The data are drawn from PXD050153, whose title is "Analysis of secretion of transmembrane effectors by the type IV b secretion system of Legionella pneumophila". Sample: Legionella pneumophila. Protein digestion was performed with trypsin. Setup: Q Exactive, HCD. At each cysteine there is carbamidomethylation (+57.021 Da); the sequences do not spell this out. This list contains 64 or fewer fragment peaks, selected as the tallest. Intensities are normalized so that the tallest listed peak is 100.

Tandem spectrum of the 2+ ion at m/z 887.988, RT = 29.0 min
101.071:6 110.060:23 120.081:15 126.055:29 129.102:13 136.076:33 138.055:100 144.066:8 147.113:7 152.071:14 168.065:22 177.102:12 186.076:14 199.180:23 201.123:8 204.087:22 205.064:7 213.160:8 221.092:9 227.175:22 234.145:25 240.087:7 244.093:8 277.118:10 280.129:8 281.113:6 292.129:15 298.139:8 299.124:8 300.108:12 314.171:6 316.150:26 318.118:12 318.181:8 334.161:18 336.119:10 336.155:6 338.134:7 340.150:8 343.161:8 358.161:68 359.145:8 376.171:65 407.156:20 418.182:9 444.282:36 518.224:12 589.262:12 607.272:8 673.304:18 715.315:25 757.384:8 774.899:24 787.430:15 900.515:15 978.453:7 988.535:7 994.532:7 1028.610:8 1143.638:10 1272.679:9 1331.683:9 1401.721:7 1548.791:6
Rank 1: LLFEEDKLTNQPISK [0.99]
Calculated monoisotopic mass: 1773.9513 Da
Share of listed intensity explained: 25%
Bonds covered: 10 of 14
Peaks accounted for: 147.113 (y1), 234.145 (y2), 444.282 (y4), 787.430 (y7), 900.515 (y8), 1028.610 (y9), 1143.638 (y10), 1272.679 (y11), 1401.721 (y12), 1548.791 (y13), 774.899 (y13 2+), 227.175 (b2), 988.535 (b8), 1331.683 (b11), 129.102 (y1-H2O), 199.180 (a2), 101.071 (Q immonium), 120.081 (F immonium)